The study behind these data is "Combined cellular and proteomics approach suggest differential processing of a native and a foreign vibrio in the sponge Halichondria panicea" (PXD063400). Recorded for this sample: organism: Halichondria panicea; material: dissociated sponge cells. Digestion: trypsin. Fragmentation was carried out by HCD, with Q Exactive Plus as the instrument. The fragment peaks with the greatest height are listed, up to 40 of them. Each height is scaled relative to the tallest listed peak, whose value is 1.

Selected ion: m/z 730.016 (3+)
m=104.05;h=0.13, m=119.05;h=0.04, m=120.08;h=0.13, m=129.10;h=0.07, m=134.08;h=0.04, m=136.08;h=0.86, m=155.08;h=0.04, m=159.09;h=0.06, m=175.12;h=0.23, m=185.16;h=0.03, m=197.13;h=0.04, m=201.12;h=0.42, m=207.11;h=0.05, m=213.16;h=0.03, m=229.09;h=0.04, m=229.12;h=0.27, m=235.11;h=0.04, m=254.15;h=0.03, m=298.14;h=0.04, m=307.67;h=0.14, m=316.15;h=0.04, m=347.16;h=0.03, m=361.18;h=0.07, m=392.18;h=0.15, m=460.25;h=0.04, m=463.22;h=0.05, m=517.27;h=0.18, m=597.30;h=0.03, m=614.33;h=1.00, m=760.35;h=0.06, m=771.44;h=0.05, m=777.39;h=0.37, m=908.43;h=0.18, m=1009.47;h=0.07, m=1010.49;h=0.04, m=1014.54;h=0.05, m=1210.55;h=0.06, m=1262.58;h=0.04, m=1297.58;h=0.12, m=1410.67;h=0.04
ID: DLYAN[Deamidated]TVLSGGSTM[Oxidation]FPGVADR (confidence 70%) / DLYANTVLSGGSTM[Oxidation]FPGVADR via the M+1 peak (confidence 25%)
A deamidated peptide is hard to tell from a heavier isotope of the unmodified one.
Neutral mass: 2187.026 Da
Peak identities (first sequence):
mz,ion
175.12,y1
361.18,y3
460.25,y4
517.27,y5
614.33,y6
307.67,y6²⁺
908.43,y8
1009.47,y9
1210.55,y12
1297.58,y13
1410.67,y14
229.12,b2
392.18,b3
463.22,b4
597.30,y6-NH3
760.35,b7-H2O
1262.58,b13-H2O
201.12,a2
155.08,int. PG
185.16,int. VL-CO
213.16,int. VL
254.15,int. PGV
298.14,int. N[Deamidated]TV-H2O
316.15,int. N[Deamidated]TV
104.05,M immonium
120.08,F immonium
136.08,Y immonium